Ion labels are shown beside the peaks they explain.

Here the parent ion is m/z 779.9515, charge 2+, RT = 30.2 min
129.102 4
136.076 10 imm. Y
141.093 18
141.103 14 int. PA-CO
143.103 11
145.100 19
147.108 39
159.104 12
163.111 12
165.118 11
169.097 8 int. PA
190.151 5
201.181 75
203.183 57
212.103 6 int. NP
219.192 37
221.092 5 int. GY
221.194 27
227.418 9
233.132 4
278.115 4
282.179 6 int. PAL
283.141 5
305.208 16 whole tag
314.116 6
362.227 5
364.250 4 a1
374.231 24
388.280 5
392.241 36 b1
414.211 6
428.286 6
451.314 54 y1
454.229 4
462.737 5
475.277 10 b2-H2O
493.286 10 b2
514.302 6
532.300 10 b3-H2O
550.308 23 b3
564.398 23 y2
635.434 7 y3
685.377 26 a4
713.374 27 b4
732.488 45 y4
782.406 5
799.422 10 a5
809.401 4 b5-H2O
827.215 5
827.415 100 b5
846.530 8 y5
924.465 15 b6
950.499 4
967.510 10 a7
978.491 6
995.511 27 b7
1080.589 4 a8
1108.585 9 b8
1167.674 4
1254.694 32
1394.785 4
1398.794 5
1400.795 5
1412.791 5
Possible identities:
1) (itraq8)-STGYNPALK(itraq8)	99%
Theoretical neutral mass: 1557.8976 Da | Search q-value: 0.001 | Measured neutral mass: 1557.888 Da | Residues whose order the peaks leave open: none

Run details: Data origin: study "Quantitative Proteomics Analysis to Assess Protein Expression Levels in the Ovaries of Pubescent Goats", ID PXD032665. Material from Capra hircus was analysed. Peptides were produced with trypsin as the protease. Mass spectrometer used: Q Exactive HF.